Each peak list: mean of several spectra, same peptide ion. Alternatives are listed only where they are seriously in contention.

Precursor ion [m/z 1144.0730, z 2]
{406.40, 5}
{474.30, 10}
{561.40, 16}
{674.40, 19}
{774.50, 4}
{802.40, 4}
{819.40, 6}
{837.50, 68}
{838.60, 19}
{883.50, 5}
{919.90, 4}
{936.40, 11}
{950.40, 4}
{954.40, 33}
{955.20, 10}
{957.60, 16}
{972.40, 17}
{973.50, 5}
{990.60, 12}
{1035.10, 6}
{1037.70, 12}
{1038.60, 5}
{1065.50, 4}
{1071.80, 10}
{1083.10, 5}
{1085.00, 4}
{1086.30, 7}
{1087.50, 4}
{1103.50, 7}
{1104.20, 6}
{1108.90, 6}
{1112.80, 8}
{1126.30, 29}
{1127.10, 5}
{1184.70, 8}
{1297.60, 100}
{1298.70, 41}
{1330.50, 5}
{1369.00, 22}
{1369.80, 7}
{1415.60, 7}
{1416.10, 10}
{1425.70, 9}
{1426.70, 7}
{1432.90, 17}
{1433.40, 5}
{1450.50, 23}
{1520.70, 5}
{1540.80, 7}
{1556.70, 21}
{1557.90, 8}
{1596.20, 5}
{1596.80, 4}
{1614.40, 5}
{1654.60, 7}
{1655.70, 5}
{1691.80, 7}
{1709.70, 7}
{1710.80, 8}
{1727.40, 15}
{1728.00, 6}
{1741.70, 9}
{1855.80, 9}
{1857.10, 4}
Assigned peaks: 474.30 y(4), 561.40 y(5), 674.40 y(6), 837.50 y(7), 950.40 y(8), 1037.70 y(9), 1184.70 y(10), 1297.60 y(11), 1425.70 y(12), 1540.80 y(13), 1741.70 y(15), 1855.80 y(16), 1035.10 y(18)²⁺, 990.60 b(9), 1103.50 b(10), 1450.50 b(13), 972.40 b(9)-H2O, 1596.80 b(14)-NH3, 1709.70 b(15)-NH3, 838.60 y(7) 13C, 1038.60 y(9) 13C, 1298.70 y(11) 13C, 1426.70 y(12) 13C, 1710.80 b(15)-NH3 13C
Plausible peptides: {"AFNVNSNDQLM(ox)SIYISSIVR": "very high"}
Modified residues: oxidation on M11 | Intensity explained: 55% | Backbone bonds with an ion: 13 of 19 | Taxon: Schizosaccharomyces pombe | Residues whose order the peaks leave open: A1-F2, N3-V4, S6-N7, S17-R20

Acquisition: The sample material stems from Schizosaccharomyces pombe. For these spectra the fragmentation method was CID. Fragments were measured at unit resolution, so match them within 0.5 m/z.